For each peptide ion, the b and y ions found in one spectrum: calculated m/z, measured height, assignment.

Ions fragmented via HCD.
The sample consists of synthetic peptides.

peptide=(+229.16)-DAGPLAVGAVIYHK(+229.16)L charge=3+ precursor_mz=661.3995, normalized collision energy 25
(313.713; 34) [y3++]
(345.197; 6) [b1]
(395.245; 41) [y4++]
(416.234; 3) [b2]
(451.787; 47) [y5++]
(473.256; 4) [b3]
(489.360; 59) [y2]
(501.321; 22) [y6++]
(536.839; 9) [y7++]
(565.350; 18) [y8++]
(614.884; 12) [y9++]
(626.419; 100) [y3]
(650.403; 6) [y10++]
(683.393; 15) [b5]
(747.419; 38) [b13++]
(754.430; 43) [b6]
(789.482; 96) [y4]
(819.501; 4) [y14++]
(853.498; 16) [b7]
(902.566; 56) [y5]
(910.520; 7) [b8]
(981.557; 37) [b9]
(1001.635; 10) [y6]
(1072.672; 6) [y7]
(1080.625; 24) [b10]
(1129.693; 15) [y8]
(1193.709; 13) [b11]
(1356.772; 7) [b12]

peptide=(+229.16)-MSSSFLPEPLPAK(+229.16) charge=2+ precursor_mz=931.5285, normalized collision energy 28
(361.211; 12) [b1]
(376.276; 26) [y1]
(447.313; 2) [y2]
(448.243; 9) [b2]
(490.803; 1) [y7++]
(535.275; 9) [b3]
(544.366; 87) [y3]
(622.307; 12) [b4]
(657.450; 2) [y4]
(754.502; 47) [y5]
(769.375; 34) [b5]
(882.459; 100) [b6]
(979.512; 1) [b7]
(980.598; 82) [y7]
(1093.682; 8) [y8]
(1108.555; 19) [b8]
(1205.607; 1) [b9]
(1240.750; 2) [y9]
(1318.691; 12) [b10]
(1327.782; 2) [y10]
(1414.814; 2) [y11]
(1501.846; 2) [y12]

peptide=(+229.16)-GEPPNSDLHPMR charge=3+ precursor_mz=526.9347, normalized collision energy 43
(175.119; 28) [y1]
(202.110; 1) [y3++]
(270.639; 7) [y4++]
(287.192; 12) [b1]
(306.159; 4) [y2]
(403.212; 66) [y3]
(416.234; 100) [b2]
(513.287; 40) [b3]
(540.271; 14) [y4]
(653.355; 15) [y5]
(724.383; 5) [b5]
(768.382; 4) [y6]
(855.414; 6) [y7]
(926.442; 13) [b7]
(969.457; 3) [y8]
(1039.526; 1) [b8]
(1066.510; 2) [y9]

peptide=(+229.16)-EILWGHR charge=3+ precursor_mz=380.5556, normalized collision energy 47
(156.593; 5) [y2++]
(175.119; 43) [y1]
(185.103; 1) [y3++]
(312.178; 4) [y2]
(359.213; 100) [b1]
(369.199; 15) [y3]
(472.297; 13) [b2]
(555.279; 3) [y4]
(585.381; 1) [b3]

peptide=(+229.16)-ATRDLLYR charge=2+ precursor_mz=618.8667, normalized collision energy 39
(175.119; 100) [y1]
(301.207; 28) [b1]
(337.195; 22) [b4++]
(338.182; 9) [y2]
(451.266; 5) [y3]
(531.811; 6) [b7++]
(558.356; 6) [b3]
(564.350; 42) [y4]
(673.383; 12) [b4]
(679.377; 8) [y5]
(786.467; 5) [b5]
(899.551; 5) [b6]

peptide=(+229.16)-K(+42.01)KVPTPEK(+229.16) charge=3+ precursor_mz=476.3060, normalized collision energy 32
(264.689; 15) [b2++]
(301.689; 48) [y3++]
(314.223; 39) [b3++]
(352.213; 3) [y4++]
(362.750; 3) [b4++]
(376.276; 41) [y1]
(400.276; 1) [b1]
(400.739; 7) [y5++]
(413.273; 8) [b5++]
(461.800; 2) [b6++]
(505.318; 17) [y2]
(528.371; 51) [b2]
(602.371; 100) [y3]
(627.439; 53) [b3]
(703.419; 9) [y4]
(800.472; 18) [y5]
(825.540; 4) [b5]

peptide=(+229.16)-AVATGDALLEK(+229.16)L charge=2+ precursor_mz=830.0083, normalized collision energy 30
(301.207; 85) [b1]
(400.276; 92) [b2]
(471.313; 63) [b3]
(489.360; 67) [y2]
(572.361; 43) [b4]
(618.402; 38) [y3]
(629.382; 16) [b5]
(731.486; 31) [y4]
(744.409; 100) [b6]
(764.461; 94) [b11++]
(815.446; 24) [b7]
(844.570; 17) [y5]
(915.608; 78) [y6]
(928.530; 37) [b8]
(1030.635; 8) [y7]
(1041.614; 23) [b9]
(1087.656; 32) [y8]
(1170.657; 29) [b10]
(1188.704; 39) [y9]
(1259.741; 44) [y10]
(1358.809; 32) [y11]

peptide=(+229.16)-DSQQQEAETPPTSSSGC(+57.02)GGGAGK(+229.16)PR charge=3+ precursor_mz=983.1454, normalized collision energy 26
(272.172; 6) [y2]
(315.218; 1) [y3++]
(343.729; 3) [y4++]
(345.197; 8) [b1]
(464.780; 2) [y8++]
(544.795; 2) [y9++]
(560.288; 6) [b3]
(616.822; 3) [y11++]
(660.338; 3) [y12++]
(686.451; 2) [y4]
(688.346; 6) [b4]
(703.854; 5) [y13++]
(802.904; 3) [y15++]
(814.510; 1) [y6]
(816.405; 7) [b5]
(851.431; 100) [y16++]
(901.954; 26) [y17++]
(928.553; 2) [y8]
(945.448; 14) [b6]
(966.476; 6) [y18++]
(1001.994; 14) [y19++]
(1016.485; 7) [b7]
(1066.516; 5) [y20++]
(1088.583; 2) [y9]
(1130.545; 4) [y21++]
(1145.527; 18) [b8]
(1194.574; 4) [y22++]
(1232.637; 3) [y11]
(1246.575; 41) [b9]
(1302.120; 6) [y24++]
(1319.669; 3) [y12]
(1338.632; 7) [b23++]
(1406.701; 2) [y13]
(1604.801; 4) [y15]
(1701.854; 8) [y16]

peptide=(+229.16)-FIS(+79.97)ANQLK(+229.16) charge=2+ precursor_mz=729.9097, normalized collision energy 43
(376.276; 68) [y1]
(377.239; 100) [b1]
(489.360; 29) [y2]
(490.323; 25) [b2]
(617.418; 13) [y3]
(731.461; 9) [y4]
(802.498; 7) [y5]